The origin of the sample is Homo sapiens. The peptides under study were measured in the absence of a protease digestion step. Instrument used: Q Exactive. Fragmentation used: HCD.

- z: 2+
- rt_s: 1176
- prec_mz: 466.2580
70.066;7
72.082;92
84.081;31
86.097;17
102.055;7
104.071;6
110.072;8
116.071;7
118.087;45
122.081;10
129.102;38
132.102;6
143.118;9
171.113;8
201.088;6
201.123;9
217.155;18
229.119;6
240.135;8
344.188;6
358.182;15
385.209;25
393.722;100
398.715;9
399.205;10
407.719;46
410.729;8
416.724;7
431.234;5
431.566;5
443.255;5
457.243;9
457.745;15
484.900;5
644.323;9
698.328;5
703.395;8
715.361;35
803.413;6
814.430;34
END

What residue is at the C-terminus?
Valine [V].

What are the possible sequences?
KEKEEAVV (0.98)

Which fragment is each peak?
72.082	Imm-V
84.081	Imm-K-NH3
102.055	Imm-E
118.087	y1
143.118	int. AV-CO
171.113	int. AV
201.088	int. EA
217.155	y2
240.135	b2-H2O
358.182	b6++
398.715	b7-H2O++
399.205	b7-NH3++
407.719	b7++
457.745	precursor-NH3++
644.323	b5
698.328	b6-NH3
715.361	b6
803.413	y7
814.430	b7

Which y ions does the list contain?
y1, y2 and y7.

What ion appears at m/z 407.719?
The ion b7++ gives the peak at m/z 407.719; it corresponds to the first 7 residues (KEKEEAV), charge 2+.

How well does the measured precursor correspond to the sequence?
The expected m/z is 466.2584, making the error -0.8 ppm.

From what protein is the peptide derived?
RNA-binding protein 42 (RBM42, Q9BTD8), residues 246 to 253.